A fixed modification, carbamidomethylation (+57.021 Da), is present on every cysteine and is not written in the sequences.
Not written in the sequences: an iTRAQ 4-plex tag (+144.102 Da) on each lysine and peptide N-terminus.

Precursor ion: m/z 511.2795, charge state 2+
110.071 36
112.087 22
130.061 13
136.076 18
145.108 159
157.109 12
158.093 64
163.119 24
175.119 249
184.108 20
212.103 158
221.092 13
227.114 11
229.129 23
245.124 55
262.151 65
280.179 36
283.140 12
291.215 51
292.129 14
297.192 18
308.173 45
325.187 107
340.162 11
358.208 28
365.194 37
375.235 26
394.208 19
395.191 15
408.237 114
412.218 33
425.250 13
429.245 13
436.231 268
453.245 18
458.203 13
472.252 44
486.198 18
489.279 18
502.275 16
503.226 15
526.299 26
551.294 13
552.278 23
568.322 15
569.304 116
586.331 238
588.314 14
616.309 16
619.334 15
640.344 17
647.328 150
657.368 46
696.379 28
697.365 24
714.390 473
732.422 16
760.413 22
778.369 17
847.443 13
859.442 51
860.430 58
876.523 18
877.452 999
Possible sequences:
- YGAPNLSR - almost certain
Explained intensity: 64%
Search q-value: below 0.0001
From protein: DPY30 domain-containing protein 1 (Dydc1, Q9D9T0)
Protein positions: 150-157
Protein's organism: Mus musculus
Measured neutral mass: 1020.544 Da
Explained peaks:
110.071 36 ?
112.087 22 immonium R-17
130.061 13 ?
136.076 18 immonium Y
145.108 159 intact tag
157.109 12 y1-18
158.093 64 y1-17
163.119 24 ?
175.119 249 y1
184.108 20 internal PN-28
212.103 158 internal PN
221.092 13 ?
227.114 11 ?
229.129 23 ?
245.124 55 y2-17
262.151 65 y2
280.179 36 a1
283.140 12 internal APN
291.215 51 ?
292.129 14 ?
297.192 18 ?
308.173 45 b1
325.187 107 internal PNL
340.162 11 internal GAPN
358.208 28 y3-17
365.194 37 b2
375.235 26 y3
394.208 19 ?
395.191 15 ?
408.237 114 a3
412.218 33 internal PNLS
425.250 13 ?
429.245 13 ?
436.231 268 b3
453.245 18 ?
458.203 13 ?
472.252 44 y4-17
486.198 18 ?
489.279 18 y4
502.275 16 precursor-18^2
503.226 15 ?
526.299 26 ?
551.294 13 ?
552.278 23 ?
568.322 15 y5-18
569.304 116 y5-17
586.331 238 y5
588.314 14 ?
616.309 16 ?
619.334 15 a5
640.344 17 y6-17
647.328 150 b5
657.368 46 y6
696.379 28 y7-18
697.365 24 y7-17
714.390 473 y7
732.422 16 ?
760.413 22 b6
778.369 17 ?
847.443 13 b7
859.442 51 ?
860.430 58 ?
876.523 18 ?
877.452 999 ?

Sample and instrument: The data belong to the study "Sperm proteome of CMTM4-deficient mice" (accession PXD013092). The sample was prepared from Mus musculus. Cleaved with trypsin. Source instrument: Q Exactive.